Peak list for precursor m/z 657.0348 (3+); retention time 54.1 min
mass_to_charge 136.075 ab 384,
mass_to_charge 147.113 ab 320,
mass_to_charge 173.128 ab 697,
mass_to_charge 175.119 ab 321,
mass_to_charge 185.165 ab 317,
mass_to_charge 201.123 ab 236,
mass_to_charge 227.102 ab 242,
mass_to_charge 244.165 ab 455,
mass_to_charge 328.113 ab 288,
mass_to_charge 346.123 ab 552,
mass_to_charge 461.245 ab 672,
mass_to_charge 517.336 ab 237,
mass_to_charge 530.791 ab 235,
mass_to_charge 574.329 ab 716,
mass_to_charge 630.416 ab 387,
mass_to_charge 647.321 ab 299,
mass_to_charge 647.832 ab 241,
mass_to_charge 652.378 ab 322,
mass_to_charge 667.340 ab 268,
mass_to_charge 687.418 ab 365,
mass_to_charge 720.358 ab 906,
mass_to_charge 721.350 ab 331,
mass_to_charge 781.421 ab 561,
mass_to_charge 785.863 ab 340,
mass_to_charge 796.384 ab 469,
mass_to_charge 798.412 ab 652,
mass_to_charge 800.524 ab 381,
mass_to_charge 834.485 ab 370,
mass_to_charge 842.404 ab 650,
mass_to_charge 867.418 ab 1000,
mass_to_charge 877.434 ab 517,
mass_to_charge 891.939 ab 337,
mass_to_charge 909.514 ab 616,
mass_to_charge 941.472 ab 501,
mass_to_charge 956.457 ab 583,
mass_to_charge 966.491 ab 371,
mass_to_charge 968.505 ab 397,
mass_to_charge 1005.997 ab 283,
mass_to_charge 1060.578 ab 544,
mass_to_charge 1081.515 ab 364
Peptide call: RPGEIVEKPEFILGGATR
Probability correct: 90%
Error: +1.7 ppm | Cleavages seen: 8 of 17 | Source protein: Calpain-9 (Capn9, Q9D805) | Residues: 69-86 | Neutral mass: 1968.083 Da | Stretches of unproven order: R1-V6, P9-E10, G14-T17
Labelled peaks: 175.119 [y1+]; 461.245 [y5+]; 530.791 [y10++]; 574.329 [y6+]; 652.378 [b6+]; 687.418 [y7+]; 781.421 [b7+]; 834.485 [y8+]; 909.514 [b8+]; 1060.578 [y10+]

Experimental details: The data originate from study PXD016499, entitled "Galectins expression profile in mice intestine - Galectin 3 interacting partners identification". The biological source of the sample is Mus musculus. The study asks whether glycolipid- and galectin-driven (GL-Lect) endocytosis operates in mouse intestinal enterocytes. Galectins in jejunum enterocyte lysates were enriched with lactose beads and identified by MS. His-tagged galectin-3 bound to jejunum (versus PBS alone) was pulled down with Ni-NTA to identify its binding partners. Sample conditions: strain: C57BL/6; material: jejunum enterocytes. The sample was digested using trypsin. Peptides were fragmented with HCD.